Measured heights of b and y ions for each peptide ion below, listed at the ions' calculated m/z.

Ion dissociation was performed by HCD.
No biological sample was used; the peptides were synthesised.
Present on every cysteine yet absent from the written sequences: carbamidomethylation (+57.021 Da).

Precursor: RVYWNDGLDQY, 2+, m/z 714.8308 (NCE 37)
182.081 ... 37 = y1
256.177 ... 18 = b2
310.140 ... 5 = y2
360.185 ... 3 = b5^2+
417.698 ... 3 = b6^2+
419.240 ... 48 = b3
425.167 ... 2 = y3
605.319 ... 25 = b4
719.362 ... 28 = b5
834.389 ... 95 = b6
891.411 ... 100 = b7
1004.495 ... 25 = b8
1119.522 ... 66 = b9
1247.580 ... 4 = b10

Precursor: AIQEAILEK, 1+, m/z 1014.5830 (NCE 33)
147.113 ... 9 = y1
185.128 ... 13 = b2
276.155 ... 15 = y2
313.187 ... 28 = b3
389.239 ... 33 = y3
442.230 ... 59 = b4
502.324 ... 26 = y4
513.267 ... 100 = b5
573.361 ... 15 = y5
626.351 ... 41 = b6
702.403 ... 8 = y6
739.435 ... 6 = b7
830.462 ... 5 = y7

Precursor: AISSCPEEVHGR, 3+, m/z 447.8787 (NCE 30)
175.119 ... 18 = y1
185.128 ... 32 = b2
232.140 ... 14 = y2
272.160 ... 5 = b3
369.199 ... 20 = y3
412.206 ... 63 = y7^2+
468.268 ... 17 = y4
492.222 ... 63 = y8^2+
535.738 ... 17 = y9^2+
579.254 ... 70 = y10^2+
597.310 ... 14 = y5
726.353 ... 11 = y6
823.406 ... 100 = y7
983.436 ... 6 = y8

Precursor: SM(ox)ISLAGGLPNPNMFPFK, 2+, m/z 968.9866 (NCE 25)
235.075 ... 9 = b2
348.159 ... 9 = b3
391.234 ... 29 = y3
435.191 ... 6 = b4
538.302 ... 17 = y4
619.312 ... 20 = b6
733.355 ... 8 = b8
846.439 ... 17 = b9
880.439 ... 9 = y7
1091.534 ... 100 = y9
1204.618 ... 5 = y10
1261.640 ... 6 = y11
1318.661 ... 50 = y12
1389.698 ... 37 = y13

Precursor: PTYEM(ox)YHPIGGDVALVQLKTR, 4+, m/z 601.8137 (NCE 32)
175.119 ... 26 = y1
199.108 ... 27 = b2
259.176 ... 3 = y4^2+
276.167 ... 16 = y2
323.206 ... 7 = y5^2+
362.171 ... 4 = b3
372.740 ... 26 = y6^2+
404.262 ... 35 = y3
464.801 ... 12 = y8^2+
469.689 ... 7 = b7^2+
489.628 ... 13 = y14^3+
491.214 ... 8 = b4
514.335 ... 5 = y9^2+
517.346 ... 55 = y4
535.314 ... 3 = y15^3+
574.758 ... 10 = b9^2+
628.870 ... 28 = y12^2+
631.779 ... 4 = b11^2+
638.680 ... 5 = y17^3+
645.404 ... 100 = y5
681.695 ... 8 = y18^3+
685.412 ... 7 = y13^2+
689.293 ... 57 = b12^2+
733.938 ... 40 = y14^2+
736.049 ... 20 = y19^3+
738.827 ... 42 = b13^2+
744.473 ... 65 = y6
769.732 ... 24 = y20^3+
774.345 ... 46 = b14^2+
830.887 ... 10 = b15^2+
857.557 ... 24 = y7
928.594 ... 17 = y8
938.371 ... 11 = b7
957.517 ... 7 = y17^2+
1103.570 ... 7 = y19^2+
1256.732 ... 7 = y12

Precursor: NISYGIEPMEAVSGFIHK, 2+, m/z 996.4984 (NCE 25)
228.134 ... 28 = b2
315.166 ... 10 = b3
535.251 ... 12 = b5
688.378 ... 16 = y6
777.378 ... 20 = b7
839.419 ... 17 = y15^2+
882.935 ... 36 = y16^2+
1215.619 ... 100 = y11
1344.662 ... 40 = y12
1514.767 ... 34 = y14

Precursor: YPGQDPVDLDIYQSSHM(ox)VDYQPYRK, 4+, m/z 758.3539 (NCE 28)
147.113 ... 8 = y1
261.123 ... 6 = b2
282.169 ... 17 = y4^2+
427.730 ... 16 = y6^2+
446.203 ... 8 = b4
561.230 ... 38 = b5
563.330 ... 100 = y4
606.614 ... 24 = y14^3+
644.309 ... 14 = y15^3+
658.283 ... 11 = b6
676.824 ... 9 = y10^2+
691.389 ... 12 = y5
720.340 ... 16 = y11^2+
720.346 ... 16 = y17^3+
757.352 ... 32 = b7
763.856 ... 54 = y12^2+
824.062 ... 19 = y20^3+
827.886 ... 47 = y13^2+
854.452 ... 19 = y6
872.378 ... 54 = b8
909.417 ... 93 = y14^2+
965.959 ... 27 = y15^2+
969.479 ... 10 = y7
985.463 ... 13 = b9
1023.473 ... 39 = y16^2+
1031.465 ... 9 = b18^2+
1080.015 ... 12 = y17^2+
1088.978 ... 26 = b19^2+
1100.490 ... 70 = b10
1137.528 ... 16 = y18^2+
1213.573 ... 26 = b11
1215.583 ... 10 = y9

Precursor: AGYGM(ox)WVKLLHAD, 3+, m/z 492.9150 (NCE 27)
129.066 ... 24 = b2
134.045 ... 7 = y1
205.082 ... 6 = y2
342.141 ... 14 = y3
455.225 ... 5 = y4
491.279 ... 15 = y8^2+
564.797 ... 10 = y9^2+
568.302 ... 5 = b10^2+
568.309 ... 5 = y5
593.308 ... 87 = y10^2+
636.832 ... 7 = b11^2+
674.840 ... 74 = y11^2+
696.404 ... 12 = y6
703.350 ... 100 = y12^2+
795.472 ... 6 = y7
981.552 ... 8 = y8

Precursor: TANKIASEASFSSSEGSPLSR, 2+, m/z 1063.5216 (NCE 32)
173.092 ... 12 = b2
175.119 ... 9 = y1
262.151 ... 5 = y2
287.135 ... 17 = b3
415.230 ... 33 = b4
472.288 ... 23 = y4
528.314 ... 68 = b5
559.320 ... 4 = y5
599.351 ... 29 = b6
616.341 ... 20 = y6
686.383 ... 8 = b7
745.384 ... 5 = y7
815.426 ... 7 = b8
832.416 ... 11 = y8
886.463 ... 7 = b9
919.448 ... 15 = y9
920.458 ... 14 = y18^2+
973.495 ... 4 = b10
977.479 ... 9 = y19^2+
1006.480 ... 30 = y10
1153.548 ... 20 = y11
1207.595 ... 3 = b12
1240.580 ... 41 = y12
1294.627 ... 3 = b13
1311.618 ... 40 = y13
1440.660 ... 22 = y14
1527.692 ... 50 = y15
1598.729 ... 100 = y16
1711.813 ... 31 = y17

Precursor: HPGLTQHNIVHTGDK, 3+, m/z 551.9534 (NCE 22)
147.113 ... 2 = y1
235.119 ... 24 = b2
319.161 ... 1 = y3
386.198 ... 9 = b7^2+
420.209 ... 3 = y4
442.235 ... 2 = y8^2+
443.220 ... 17 = b8^2+
499.762 ... 17 = b9^2+
506.272 ... 49 = b5
510.765 ... 8 = y9^2+
549.296 ... 7 = b10^2+
557.268 ... 4 = y5
617.826 ... 2 = b11^2+
625.318 ... 2 = y11^2+
634.331 ... 2 = b6
656.336 ... 12 = y6
710.371 ... 57 = y13^2+
754.374 ... 9 = b14^2+
758.897 ... 100 = y14^2+
769.420 ... 10 = y7
883.463 ... 9 = y8
1020.522 ... 1 = y9